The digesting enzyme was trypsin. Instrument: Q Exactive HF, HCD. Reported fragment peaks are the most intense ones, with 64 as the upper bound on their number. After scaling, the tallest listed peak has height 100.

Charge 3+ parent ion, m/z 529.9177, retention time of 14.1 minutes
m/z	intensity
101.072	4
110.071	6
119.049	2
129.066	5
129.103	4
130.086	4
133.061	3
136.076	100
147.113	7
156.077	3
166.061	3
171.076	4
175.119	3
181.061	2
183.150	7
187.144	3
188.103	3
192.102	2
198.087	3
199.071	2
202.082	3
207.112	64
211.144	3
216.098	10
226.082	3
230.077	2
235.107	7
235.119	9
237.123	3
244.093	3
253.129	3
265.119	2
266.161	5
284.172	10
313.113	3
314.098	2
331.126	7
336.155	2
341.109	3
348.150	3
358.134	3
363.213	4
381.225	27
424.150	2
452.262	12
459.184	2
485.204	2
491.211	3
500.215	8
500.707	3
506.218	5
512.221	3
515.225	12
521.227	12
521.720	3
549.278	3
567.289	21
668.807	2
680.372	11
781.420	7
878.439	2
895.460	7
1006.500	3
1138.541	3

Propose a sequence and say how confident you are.
AYTNDQNTLDAPHK
Match confidence: secure
Runners-up: -

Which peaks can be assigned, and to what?
y1	147.113
y2	284.172
y3	381.225
y4	452.262
y5	567.289
y6	680.372
y7	781.420
y8	895.460
y10	1138.541
b2	235.107
b3	336.155
y1-H2O	129.103
y1-NH3	130.086
y2-H2O	266.161
y3-H2O	363.213
y5-H2O	549.278
y8-NH3	878.439
y9-NH3	1006.500
y12-NH3++	668.807
a2	207.112
TN-CO internal	188.103
TN-H2O internal	198.087
ND-CO internal	202.082
TN internal	216.098
ND internal	230.077
PH internal	235.119
YT-CO internal	237.123
DQ internal	244.093
YT internal	265.119
TND-H2O internal	313.113
TND internal	331.126
NDQ internal	358.134
TNDQ internal	459.184
immonium Q	101.072
immonium H	110.071
immonium Y	136.076

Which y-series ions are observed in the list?
y1, y2, y3, y4, y5, y6, y7, y8 and y10.